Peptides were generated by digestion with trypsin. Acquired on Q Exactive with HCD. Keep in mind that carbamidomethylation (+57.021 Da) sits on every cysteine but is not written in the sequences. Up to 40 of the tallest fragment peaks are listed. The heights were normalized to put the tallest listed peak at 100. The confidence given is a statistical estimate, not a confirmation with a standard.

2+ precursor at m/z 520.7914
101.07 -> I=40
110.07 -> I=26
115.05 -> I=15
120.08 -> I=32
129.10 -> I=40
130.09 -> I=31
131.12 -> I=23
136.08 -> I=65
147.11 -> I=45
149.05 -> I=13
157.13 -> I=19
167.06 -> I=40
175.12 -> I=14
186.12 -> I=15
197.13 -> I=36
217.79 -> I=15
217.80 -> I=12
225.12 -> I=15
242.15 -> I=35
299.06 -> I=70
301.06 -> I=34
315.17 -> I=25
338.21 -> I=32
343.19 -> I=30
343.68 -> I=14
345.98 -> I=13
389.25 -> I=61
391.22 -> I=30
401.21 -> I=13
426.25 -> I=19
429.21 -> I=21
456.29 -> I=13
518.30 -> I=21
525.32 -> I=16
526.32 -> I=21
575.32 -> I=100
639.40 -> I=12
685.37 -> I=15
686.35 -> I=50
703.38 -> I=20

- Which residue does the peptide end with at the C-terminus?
  K (lysine).

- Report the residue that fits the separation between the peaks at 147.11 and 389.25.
  The interval measures 242.14 and matches lysine (K) with a diglycine remnant of ubiquitin, residue mass 242.14.

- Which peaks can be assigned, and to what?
  - y1 +K, 147.11
- y2 +K[GG], 389.25
- y3 +E, 518.30
- y4 +G, 575.32
- y5 +Q, 703.38
- b2 +[Gln->pyro-Glu]-QI, 225.12
- b3 +L, 338.21
- y1-H2O, 129.10
- y1-NH3, 130.09
- y5-H2O, 685.37
- y5-NH3, 686.35
- y5-H2O(2+), 343.19
- y5-NH3(2+), 343.68
- a2, 197.13
- LQ internal, 242.15
- GEK[GG] internal, 429.21
- immonium Q, 101.07

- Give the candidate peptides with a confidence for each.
  - [Gln->pyro-Glu]-QILQGEK[GG]K, 0.99

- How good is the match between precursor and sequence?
  The computed m/z is 520.7904; the error is therefore +2.0 ppm.

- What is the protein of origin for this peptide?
  Signal transducer and activator of transcription 6 (STAT6, P42226), residues 101 to 108.

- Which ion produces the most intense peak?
  The peak at m/z 575.32 is y4: the last 4 residues (GEKK), charge 1+.

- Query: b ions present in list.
  b2 and b3.